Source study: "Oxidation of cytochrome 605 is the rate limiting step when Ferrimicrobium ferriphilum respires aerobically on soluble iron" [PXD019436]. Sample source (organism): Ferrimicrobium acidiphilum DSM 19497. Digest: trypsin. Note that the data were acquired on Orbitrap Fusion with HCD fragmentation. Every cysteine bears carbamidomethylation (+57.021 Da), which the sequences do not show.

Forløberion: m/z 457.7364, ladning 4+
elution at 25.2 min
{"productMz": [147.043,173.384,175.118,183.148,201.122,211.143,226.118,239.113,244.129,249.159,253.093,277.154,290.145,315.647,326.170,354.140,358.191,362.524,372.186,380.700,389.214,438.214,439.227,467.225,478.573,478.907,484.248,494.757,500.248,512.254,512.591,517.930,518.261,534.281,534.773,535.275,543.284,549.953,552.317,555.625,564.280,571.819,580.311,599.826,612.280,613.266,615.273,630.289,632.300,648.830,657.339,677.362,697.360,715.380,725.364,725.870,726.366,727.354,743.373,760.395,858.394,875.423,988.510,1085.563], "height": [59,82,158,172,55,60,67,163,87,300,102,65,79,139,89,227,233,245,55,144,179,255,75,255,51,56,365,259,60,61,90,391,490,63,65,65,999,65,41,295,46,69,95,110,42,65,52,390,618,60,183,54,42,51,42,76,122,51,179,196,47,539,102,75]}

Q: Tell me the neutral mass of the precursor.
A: 1826.916 Da [(m/z − 1.00728) × 4].

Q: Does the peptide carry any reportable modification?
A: No modification to report.

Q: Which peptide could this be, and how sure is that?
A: YLTHDLPIDKNEVDR 0.99

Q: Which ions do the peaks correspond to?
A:
y1 175.118
y2 290.145
y3 389.214
y4 518.261
y5 632.300
y6 760.395
y6²⁺ 380.700
y7 875.423
y7²⁺ 438.214
y8 988.510
y8²⁺ 494.757
y9 1085.563
y9²⁺ 543.284
y9³⁺ 362.524
y10²⁺ 599.826
y11²⁺ 657.339
y12²⁺ 725.870
y12³⁺ 484.248
y13³⁺ 517.930
y14³⁺ 555.625
b2 277.154
b5 630.289
b5²⁺ 315.647
b6 743.373
b6²⁺ 372.186
b9²⁺ 534.773
y4-H2O 500.248
y5-NH3 615.273
y7-NH3 858.394
y9-H2O²⁺ 534.281
y11-NH3²⁺ 648.830
b5-H2O 612.280
b6-H2O 725.364
a2 249.159
a6 715.380
internal LP-CO 183.148
internal LP 211.143
internal TH 239.113
internal DK 244.129
internal HD 253.093
internal DLP 326.170
internal THD 354.140
internal LTHD 467.225
b9²⁺ isotope 535.275
y12²⁺ isotope 726.366

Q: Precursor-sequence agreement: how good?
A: The calculated value is m/z 457.7363, and the resulting error is +0.1 ppm.

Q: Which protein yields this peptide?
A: AAA ATPase forming ring-shaped complexes (mpa, A0A0D8FXC0), residues 424 to 438.